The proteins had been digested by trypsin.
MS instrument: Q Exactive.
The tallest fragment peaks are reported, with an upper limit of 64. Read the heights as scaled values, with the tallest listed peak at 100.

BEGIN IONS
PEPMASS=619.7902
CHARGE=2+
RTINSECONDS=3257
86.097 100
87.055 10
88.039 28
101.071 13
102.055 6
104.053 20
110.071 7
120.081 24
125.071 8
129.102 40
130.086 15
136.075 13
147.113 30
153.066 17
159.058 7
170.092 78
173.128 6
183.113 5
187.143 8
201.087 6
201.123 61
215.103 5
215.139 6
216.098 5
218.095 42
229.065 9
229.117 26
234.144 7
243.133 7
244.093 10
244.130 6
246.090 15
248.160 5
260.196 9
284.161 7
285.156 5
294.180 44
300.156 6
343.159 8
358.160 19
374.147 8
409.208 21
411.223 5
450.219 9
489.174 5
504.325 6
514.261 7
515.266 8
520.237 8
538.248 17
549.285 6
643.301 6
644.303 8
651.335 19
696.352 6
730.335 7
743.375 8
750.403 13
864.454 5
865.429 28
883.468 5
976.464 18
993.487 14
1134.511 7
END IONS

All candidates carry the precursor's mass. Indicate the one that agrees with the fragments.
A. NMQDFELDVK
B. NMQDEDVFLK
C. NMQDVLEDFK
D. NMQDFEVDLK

Chosen: C (NMQDVLEDFK). For the b and y ions, the match counts are 7 for A, 8 for B, 11 for C and 8 for D.

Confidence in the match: fairly high, 95%
Annotated peaks:
mz,ion
147.113,y1
294.180,y2
409.208,y3
538.248,y4
651.335,y5
750.403,y6
865.429,y7
993.487,y8
246.090,b2
374.147,b3
489.174,b4
129.102,y1-H2O
130.086,y1-NH3
520.237,y4-H2O
976.464,y8-NH3
229.065,b2-NH3
87.055,a1
218.095,a2
215.103,DV internal
215.139,LE-CO internal
216.098,QD-CO internal
243.133,LE internal
244.093,QD internal
343.159,QDV internal
358.160,LED internal
86.097,imm. L/I
88.039,imm. D
101.071,imm. Q
102.055,imm. E
104.053,imm. M
120.081,imm. F